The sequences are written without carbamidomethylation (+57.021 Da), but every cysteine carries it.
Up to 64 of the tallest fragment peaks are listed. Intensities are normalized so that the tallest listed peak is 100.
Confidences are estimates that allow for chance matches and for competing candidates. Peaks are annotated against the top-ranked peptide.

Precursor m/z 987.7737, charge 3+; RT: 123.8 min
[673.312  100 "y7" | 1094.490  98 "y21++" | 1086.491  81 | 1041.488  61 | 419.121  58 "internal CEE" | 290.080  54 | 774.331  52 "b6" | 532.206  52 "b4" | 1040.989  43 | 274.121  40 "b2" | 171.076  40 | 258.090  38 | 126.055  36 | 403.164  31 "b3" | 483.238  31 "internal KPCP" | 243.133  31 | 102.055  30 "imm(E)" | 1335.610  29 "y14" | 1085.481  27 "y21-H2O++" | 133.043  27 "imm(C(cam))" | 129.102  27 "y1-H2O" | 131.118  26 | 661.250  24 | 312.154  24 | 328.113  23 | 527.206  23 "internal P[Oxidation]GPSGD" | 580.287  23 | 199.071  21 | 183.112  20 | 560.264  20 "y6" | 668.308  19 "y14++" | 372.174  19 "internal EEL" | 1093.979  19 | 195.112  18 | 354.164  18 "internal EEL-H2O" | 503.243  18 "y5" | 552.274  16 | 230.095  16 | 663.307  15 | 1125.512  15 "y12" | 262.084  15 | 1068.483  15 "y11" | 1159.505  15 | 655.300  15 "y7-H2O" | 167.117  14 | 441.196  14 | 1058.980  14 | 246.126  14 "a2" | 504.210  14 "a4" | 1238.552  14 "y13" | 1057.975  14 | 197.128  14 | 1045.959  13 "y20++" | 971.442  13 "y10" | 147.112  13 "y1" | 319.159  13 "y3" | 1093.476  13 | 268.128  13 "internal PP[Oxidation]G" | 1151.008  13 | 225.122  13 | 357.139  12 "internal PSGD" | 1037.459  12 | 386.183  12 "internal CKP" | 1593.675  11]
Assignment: ICEELEPPP[Oxidation]CKPCPP[Oxidation]GPP[Oxidation]GQP[Oxidation]GPSGDK (prob. 25%) / ICEELEPPPCKP[Oxidation]CPP[Oxidation]GPP[Oxidation]GQP[Oxidation]GPSGDK (prob. 25%) / ICEELEPP[Oxidation]PCKPCPP[Oxidation]GPP[Oxidation]GQP[Oxidation]GPSGDK (prob. 25%)
These differ only in where the modification sits.
Measured neutral mass: 2960.299 Da

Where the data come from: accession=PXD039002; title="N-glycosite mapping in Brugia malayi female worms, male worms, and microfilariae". Species of origin: Brugia malayi. Conditions of this sample: material: whole worms; time: adult male; treatment: PNGase F deglycosylation in 18O water; extract: total tryptic peptides (no enrichment). Proteins were digested with trypsin. The mass spectrometer was Q Exactive.